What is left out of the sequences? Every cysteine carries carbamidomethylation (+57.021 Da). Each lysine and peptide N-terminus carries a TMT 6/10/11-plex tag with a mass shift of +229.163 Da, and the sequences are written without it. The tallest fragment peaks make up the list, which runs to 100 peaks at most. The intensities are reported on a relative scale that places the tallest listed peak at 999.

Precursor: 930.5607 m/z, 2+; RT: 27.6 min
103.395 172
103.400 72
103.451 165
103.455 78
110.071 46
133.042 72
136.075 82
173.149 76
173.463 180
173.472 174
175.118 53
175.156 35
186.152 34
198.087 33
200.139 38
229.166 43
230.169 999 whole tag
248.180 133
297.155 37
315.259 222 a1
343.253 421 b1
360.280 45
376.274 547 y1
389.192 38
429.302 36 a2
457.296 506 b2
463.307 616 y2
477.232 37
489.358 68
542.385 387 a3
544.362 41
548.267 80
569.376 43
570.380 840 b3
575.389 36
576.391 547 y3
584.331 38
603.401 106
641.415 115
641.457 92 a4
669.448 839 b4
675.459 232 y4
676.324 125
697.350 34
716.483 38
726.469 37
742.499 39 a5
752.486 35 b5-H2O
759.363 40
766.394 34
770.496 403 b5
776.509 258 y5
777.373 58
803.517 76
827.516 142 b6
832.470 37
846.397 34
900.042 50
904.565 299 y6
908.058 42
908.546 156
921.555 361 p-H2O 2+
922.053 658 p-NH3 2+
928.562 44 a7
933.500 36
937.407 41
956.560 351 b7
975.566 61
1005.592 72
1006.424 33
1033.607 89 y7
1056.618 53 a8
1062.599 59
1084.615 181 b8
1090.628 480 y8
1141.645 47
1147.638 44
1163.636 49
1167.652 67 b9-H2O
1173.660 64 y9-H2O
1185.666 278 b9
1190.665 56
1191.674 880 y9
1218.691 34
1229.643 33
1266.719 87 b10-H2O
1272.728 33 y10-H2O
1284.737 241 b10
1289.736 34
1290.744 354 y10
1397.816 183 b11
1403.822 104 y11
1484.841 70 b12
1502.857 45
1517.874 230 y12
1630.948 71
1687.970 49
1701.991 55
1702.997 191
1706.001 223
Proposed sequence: LNLVTGEQTVLSK (prob. 99%)
PTMs: only the fixed ones
Formula: C77[13C]8H148N18[15N]2O25
Theoretical neutral mass: 1859.1134 Da
Protein: Uncharacterized protein (CTHT_0034550, G0S6D7)
Residues: 86-98
Protein's organism: Chaetomium thermophilum
Neutral mass: 1859.107 Da
Order not shown by the fragments: none

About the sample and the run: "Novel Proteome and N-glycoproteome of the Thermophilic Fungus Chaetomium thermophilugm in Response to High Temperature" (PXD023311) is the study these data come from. Taxonomy: Thermochaetoides thermophila. The sample: strain: CGMCC 3.17990; material: mycelium; medium: CCM medium; time: 3 days growth; temperature: 30, 50 and 55 °C mixed in one TMT set; fraction: 17. Protease for the digest: trypsin. How were the spectra acquired? On Q Exactive Plus, using HCD.